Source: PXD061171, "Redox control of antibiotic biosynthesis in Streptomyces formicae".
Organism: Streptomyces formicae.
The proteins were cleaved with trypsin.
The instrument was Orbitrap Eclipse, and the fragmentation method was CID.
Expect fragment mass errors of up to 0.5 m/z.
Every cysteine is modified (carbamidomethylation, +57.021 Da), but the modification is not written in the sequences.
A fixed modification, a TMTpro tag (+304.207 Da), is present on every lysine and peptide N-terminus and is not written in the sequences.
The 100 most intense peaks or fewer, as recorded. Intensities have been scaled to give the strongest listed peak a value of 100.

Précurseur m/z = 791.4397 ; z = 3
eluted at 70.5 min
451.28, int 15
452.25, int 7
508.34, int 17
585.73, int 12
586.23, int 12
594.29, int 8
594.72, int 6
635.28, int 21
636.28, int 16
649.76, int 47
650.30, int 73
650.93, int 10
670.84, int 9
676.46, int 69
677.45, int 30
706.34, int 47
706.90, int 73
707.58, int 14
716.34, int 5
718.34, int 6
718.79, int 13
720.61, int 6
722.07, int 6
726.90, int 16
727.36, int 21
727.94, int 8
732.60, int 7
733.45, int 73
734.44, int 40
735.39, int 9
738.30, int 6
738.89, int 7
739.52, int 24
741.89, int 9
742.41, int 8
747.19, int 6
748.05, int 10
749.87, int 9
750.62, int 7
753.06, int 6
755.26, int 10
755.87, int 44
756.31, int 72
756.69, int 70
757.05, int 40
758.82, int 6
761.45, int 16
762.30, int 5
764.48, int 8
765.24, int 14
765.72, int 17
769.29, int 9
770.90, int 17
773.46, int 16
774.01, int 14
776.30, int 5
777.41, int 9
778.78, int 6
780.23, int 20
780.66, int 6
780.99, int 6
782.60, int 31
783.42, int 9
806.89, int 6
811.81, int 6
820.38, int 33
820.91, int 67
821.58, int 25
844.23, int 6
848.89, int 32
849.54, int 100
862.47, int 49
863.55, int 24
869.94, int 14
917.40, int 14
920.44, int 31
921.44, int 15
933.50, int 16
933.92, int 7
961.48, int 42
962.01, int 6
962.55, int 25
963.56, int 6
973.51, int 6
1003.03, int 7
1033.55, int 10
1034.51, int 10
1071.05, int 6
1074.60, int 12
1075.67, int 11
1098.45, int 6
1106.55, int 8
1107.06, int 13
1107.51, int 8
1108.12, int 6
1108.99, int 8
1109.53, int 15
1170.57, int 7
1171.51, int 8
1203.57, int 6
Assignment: NTDIGDLHQIVEGPAGK [0.99]
Monoisotopic mass: 2371.2993 Da; Mass error: -0.8 ppm; Bonds covered: 11 of 16; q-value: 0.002; Species: Streptomyces formicae; Measured neutral mass: 2371.297 Da; Specificity: one end was not made by the enzyme
Ions assigned: y1 = 451.28, y2 = 508.34, y4 = 676.46, y5 = 733.45, y6 = 862.47, y8 = 1074.60, y10++ = 670.84, y11++ = 727.36, y14++ = 869.94, b3 = 635.28, b6 = 920.44, b7 = 1033.55, b8 = 1170.57, b8++ = 585.73, b9++ = 650.30, b10++ = 706.34, b11++ = 756.31, b12++ = 820.91, b13++ = 848.89, a5 = 777.41, y7 or b16++ = 961.48, y4 isotope = 677.45, y5 isotope = 734.44, y6 isotope = 863.55, b6 isotope = 921.44